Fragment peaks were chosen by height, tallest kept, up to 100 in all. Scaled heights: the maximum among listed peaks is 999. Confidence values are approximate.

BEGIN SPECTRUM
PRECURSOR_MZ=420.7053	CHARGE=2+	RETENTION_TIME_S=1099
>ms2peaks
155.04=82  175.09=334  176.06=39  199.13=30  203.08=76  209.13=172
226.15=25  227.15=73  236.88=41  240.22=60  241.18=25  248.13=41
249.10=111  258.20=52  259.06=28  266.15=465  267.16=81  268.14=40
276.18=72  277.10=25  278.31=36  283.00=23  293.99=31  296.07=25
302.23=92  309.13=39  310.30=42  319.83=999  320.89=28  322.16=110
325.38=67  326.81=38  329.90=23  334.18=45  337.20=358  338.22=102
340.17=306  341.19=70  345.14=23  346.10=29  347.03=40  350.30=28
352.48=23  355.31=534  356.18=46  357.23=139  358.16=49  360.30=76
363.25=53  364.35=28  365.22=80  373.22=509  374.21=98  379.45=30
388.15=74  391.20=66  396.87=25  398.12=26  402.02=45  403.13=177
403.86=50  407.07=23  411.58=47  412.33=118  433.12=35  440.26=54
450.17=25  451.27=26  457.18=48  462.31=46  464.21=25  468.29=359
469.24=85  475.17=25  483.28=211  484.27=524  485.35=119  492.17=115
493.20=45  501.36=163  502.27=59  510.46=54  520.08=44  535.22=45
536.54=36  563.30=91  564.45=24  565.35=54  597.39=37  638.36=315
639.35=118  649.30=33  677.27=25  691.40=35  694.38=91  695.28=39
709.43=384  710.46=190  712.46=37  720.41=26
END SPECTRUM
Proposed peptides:
1. MAHQPEK, probability 99%
Error: +0.1 ppm
Matched intensity: 50%
Backbone bonds with an ion: 6 of 6
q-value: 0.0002
Peak identities: 276.18 y2; 373.22 y3; 501.36 y4; 638.36 y5; 319.83 y5^2; 709.43 y6; 355.31 y6^2; 203.08 b2; 340.17 b3; 468.29 b4; 565.35 b5; 694.38 b6; 258.20 y2-18; 483.28 y4-18; 691.40 y6-18; 322.16 b3-18; 677.27 b6-17; 175.09 a2; 374.21 y3 isotope; 469.24 b4 isotope; 502.27 y4 isotope; 639.35 y5 isotope; 695.28 b6 isotope; 710.46 y6 isotope

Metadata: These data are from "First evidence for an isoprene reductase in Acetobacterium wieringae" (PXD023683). The sample: organism: enrichment culture (Acetobacterium wieringae and Comamonas sp.); material: cells; medium: H2/bicarbonate minimal medium; treatment: no isoprene; time: 10 days. The peptides come from proteins digested with trypsin. The instrument in this experiment was Orbitrap Fusion Lumos; ions were fragmented by HCD. Fragment tolerance: 0.5 m/z.